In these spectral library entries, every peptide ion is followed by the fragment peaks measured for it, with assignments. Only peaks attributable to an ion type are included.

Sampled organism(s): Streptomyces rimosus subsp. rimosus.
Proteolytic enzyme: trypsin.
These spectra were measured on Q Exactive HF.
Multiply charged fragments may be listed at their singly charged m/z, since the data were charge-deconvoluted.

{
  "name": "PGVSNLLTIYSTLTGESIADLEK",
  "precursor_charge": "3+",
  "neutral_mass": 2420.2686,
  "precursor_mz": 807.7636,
  "mz": [173.129,185.129,187.072,187.145,197.129,201.124,215.140,228.134,229.119,243.135,254.149,258.146,272.160,276.155,389.241,455.229,504.268,540.314,551.285,568.312,575.306,664.367,681.397,688.392,757.409,764.432,775.422,782.444,877.517,895.529,904.460,961.487,1040.574,1058.593,1062.537,1127.611,1228.662,1363.697],
  "intensity": [0.140,0.197,0.070,0.119,0.160,0.177,0.189,0.061,0.086,0.060,0.127,0.208,0.073,0.098,0.122,0.062,0.241,0.070,0.125,0.262,0.326,0.165,0.243,0.168,0.083,0.694,0.344,0.465,0.555,0.490,0.068,0.781,0.080,0.112,1.000,0.217,0.069,0.084],
  "annotation": ["int(SI-CO)","int(IA)","int(GE)","int(LT-CO)","int(LT-H2O)","int(SI)","int(LT)","int(NL)","int(DL)","int(LE)","b3+","y2-H2O+","int(LTG)","y2+","y3+","b5+","y4+","a6+","b6-NH3+","b6+","y5+","b7-NH3+","b7+","y6+","y7-H2O+","b8-H2O+","y7+","b8+","b9-H2O+","b9+","y8+","y9+","b10-H2O+","b10+","y10+","b11-H2O+","b12-H2O+","y13+"]
}
Assignment confidence: very high, 99%

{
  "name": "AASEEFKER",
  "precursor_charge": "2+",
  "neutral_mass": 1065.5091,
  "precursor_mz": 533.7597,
  "mz": [84.045,84.082,101.107,102.055,112.087,115.087,120.081,131.081,141.066,143.082,158.092,159.076,175.119,189.087,199.071,212.103,217.082,230.114,276.170,304.162,328.114,341.144,346.124,354.687,432.257,453.719,454.219,562.297,579.326,690.356,708.369,819.400,837.410,906.432,907.417,924.444,977.468,995.480],
  "intensity": [0.051,0.323,0.041,0.077,0.065,0.586,0.095,0.045,0.029,0.446,0.073,0.054,0.475,0.123,0.032,0.069,0.161,0.084,0.040,0.103,0.022,0.040,0.063,0.029,0.162,0.039,0.040,0.024,0.444,0.167,0.438,0.168,0.244,0.030,0.038,1.000,0.068,0.243],
  "annotation": ["immonium E-H2O","immonium K-NH3","immonium K","immonium E","immonium R-NH3","a2+","immonium F","int(AS-CO)","int(AS-H2O)","b2+","y1-NH3+","int(AS)","y1+","int(SE-CO)","int(SE-H2O)","b3-H2O+","int(SE)","b3+","int(FK)","y2+","int(SEE-H2O)","b4-H2O+","int(SEE)","y5++","y3+","y7-H2O++","y7-H2O++ isotope","y4-NH3+","y4+","y5-H2O+","y5+","y6-H2O+","y6+","y7-H2O+","y7-NH3+","y7+","y8-H2O+","y8+"]
}
Assignment confidence: very high, 99%